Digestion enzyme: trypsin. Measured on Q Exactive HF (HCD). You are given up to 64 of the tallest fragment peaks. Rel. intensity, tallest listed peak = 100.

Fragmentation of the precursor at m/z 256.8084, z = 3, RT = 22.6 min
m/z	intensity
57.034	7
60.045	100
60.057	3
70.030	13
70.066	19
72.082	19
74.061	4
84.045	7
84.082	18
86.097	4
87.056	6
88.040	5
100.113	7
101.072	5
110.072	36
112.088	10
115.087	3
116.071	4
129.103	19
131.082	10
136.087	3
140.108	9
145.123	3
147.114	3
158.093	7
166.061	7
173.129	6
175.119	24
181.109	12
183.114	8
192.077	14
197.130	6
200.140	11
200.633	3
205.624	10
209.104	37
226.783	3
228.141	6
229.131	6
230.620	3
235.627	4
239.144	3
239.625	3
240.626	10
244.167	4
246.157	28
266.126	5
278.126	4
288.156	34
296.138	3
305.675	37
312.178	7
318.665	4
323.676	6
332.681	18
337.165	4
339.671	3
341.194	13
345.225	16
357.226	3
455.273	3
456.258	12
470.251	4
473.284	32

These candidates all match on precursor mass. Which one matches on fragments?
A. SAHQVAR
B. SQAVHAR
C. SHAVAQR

(A)

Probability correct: 99%
Assignments: y1 +R at 175.119; y2 +A at 246.157; y3 +V at 345.225; y4 +Q at 473.284; y5^2+ +H at 305.675; y6^2+ +A at 341.194; b3 +SAH at 296.138; y1-NH3 at 158.093; y2-NH3 at 229.131; y4-H2O at 455.273; y4-NH3 at 456.258; y6-NH3^2+ at 332.681; b3-H2O at 278.126; a1 at 60.045; a2 at 131.082; internal-AH-CO at 181.109; internal-AH at 209.104; internal-HQ at 266.126; internal-AHQ at 337.165; imm(V) at 72.082; imm(Q-NH3) at 84.045; imm(Q) at 101.072; imm(H) at 110.072; imm(R-NH3) at 112.088